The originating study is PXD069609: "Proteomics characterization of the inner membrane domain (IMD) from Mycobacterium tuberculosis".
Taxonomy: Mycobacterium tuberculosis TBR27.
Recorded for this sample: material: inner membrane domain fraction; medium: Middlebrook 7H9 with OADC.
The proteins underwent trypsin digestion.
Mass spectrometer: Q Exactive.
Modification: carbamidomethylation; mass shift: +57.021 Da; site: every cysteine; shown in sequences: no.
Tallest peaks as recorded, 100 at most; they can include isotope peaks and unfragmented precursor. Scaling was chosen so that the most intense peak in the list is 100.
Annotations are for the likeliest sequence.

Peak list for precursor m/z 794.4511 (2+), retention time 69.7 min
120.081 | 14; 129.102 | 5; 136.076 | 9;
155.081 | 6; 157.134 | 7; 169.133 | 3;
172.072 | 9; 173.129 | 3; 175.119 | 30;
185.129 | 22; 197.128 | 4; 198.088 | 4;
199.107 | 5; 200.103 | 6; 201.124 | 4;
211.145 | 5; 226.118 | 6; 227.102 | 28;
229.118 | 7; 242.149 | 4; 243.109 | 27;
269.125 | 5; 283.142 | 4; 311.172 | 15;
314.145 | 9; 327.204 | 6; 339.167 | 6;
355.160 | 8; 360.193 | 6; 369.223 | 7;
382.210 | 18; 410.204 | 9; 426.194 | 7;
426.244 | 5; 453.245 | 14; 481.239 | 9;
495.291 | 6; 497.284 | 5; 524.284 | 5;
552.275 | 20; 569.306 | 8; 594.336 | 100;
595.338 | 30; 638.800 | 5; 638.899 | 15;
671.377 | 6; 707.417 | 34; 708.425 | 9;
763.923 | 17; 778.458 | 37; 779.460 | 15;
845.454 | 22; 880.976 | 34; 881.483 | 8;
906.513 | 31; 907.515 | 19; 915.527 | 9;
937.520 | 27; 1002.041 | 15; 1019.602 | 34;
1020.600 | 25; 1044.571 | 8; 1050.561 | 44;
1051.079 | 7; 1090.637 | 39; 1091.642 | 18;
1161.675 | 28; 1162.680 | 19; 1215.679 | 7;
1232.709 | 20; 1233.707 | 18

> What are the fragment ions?
175.119: y1, 369.223: y3, 426.244: y4, 497.284: y5, 594.336: y6, 707.417: y7, 778.458: y8, 906.513: y9, 1019.602: y10, 1090.637: y11, 1161.675: y12, 1232.709: y13, 172.072: b2, 243.109: b3, 569.306: b7, 1215.679: y13-NH3, 339.167: b4-NH3, 410.204: b5-NH3, 481.239: b6-NH3, 552.275: b7-NH3, 155.081: internal GP, 157.134: internal AL-CO, 185.129: internal AL, 200.103: internal QA, 211.145: internal LP, 226.118: internal PAG, 242.149: internal LQ, 327.204: internal ALAA, 595.338: y6 M+1, 708.425: y7 M+1, 779.460: y8 M+1, 907.515: y9 M+1, 1020.600: y10 M+1, 1091.642: y11 M+1, 1162.680: y12 M+1, 1233.707: y13 M+1

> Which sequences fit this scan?
GNALAAALQALPAGPPR (very high, 98%)